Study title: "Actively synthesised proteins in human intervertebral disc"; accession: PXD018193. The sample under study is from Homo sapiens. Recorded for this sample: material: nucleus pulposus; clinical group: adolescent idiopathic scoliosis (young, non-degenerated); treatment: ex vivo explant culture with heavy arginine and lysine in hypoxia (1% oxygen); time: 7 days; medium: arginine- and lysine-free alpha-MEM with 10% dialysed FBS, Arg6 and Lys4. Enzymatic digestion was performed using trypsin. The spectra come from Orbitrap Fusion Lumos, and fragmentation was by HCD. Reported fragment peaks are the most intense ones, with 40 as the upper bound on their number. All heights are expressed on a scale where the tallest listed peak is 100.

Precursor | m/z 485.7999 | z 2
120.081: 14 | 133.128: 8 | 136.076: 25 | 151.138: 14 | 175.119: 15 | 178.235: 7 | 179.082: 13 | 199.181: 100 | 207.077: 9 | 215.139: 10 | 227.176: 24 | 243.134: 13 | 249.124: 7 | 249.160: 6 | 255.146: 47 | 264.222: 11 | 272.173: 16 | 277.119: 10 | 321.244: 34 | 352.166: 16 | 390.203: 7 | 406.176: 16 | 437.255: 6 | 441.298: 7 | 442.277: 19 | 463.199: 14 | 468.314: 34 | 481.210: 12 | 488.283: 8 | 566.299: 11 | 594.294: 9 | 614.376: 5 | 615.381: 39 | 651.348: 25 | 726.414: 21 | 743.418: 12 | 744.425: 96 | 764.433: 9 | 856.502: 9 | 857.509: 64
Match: ILEFFGLK[+4.0251] [near certain]
Cleavages seen: 7 of 7; Species: Homo sapiens; Precursor neutral mass: 969.585 Da
Peak labels: Imm-F 120.081, y1-H2O 133.128, y1 151.138, a2 199.181, internal LE-CO 215.139, b2 227.176, internal LE 243.134, internal EF-CO 249.124, y2 264.222, internal EF 277.119, y3 321.244, internal FFG 352.166, internal LEF 390.203, y4 468.314, internal EFFG 481.210, y5 615.381, y6-H2O 726.414, y6 744.425, y7 857.509